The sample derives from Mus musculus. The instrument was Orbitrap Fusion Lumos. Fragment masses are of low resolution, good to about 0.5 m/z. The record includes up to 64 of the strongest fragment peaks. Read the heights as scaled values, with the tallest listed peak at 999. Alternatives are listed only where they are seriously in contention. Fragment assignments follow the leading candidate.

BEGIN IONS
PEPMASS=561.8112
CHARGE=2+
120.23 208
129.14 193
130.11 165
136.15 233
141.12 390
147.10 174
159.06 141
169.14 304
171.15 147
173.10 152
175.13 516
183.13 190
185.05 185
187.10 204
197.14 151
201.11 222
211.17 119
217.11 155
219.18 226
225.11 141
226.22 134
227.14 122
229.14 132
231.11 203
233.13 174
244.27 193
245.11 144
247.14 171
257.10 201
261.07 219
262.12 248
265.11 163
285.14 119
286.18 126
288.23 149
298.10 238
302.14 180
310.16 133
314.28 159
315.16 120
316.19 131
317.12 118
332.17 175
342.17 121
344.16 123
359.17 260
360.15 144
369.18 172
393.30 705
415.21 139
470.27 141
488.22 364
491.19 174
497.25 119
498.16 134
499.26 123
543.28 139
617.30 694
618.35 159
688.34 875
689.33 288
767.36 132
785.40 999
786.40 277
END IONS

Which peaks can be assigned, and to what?
175.13,y1
197.14,a2
225.11,b2
288.23,y2
310.16,a3
342.17,y3-NH3
359.17,y3
393.30,y7^2
470.27,y4-H2O
488.22,y4
617.30,y5
618.35,y5 isotope
688.34,y6
689.33,y6 isotope
767.36,y7-H2O
785.40,y7
786.40,y7 isotope

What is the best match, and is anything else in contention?
* [Dehydrated]-ELIPAEEALR (near certain, 99%)

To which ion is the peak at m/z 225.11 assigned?
The peak at m/z 225.11 is assigned to b2, which represents the first 2 residues (EL), charge 1+.

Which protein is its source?
Plectin (Plec, Q9QXS1), residues 3933 to 3942.

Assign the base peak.
m/z: 785.40 | Ion: y7 | Description: the last 7 residues (PAEEALR), charge 1+

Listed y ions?
y1, y2, y3, y4, y5, y6 and y7.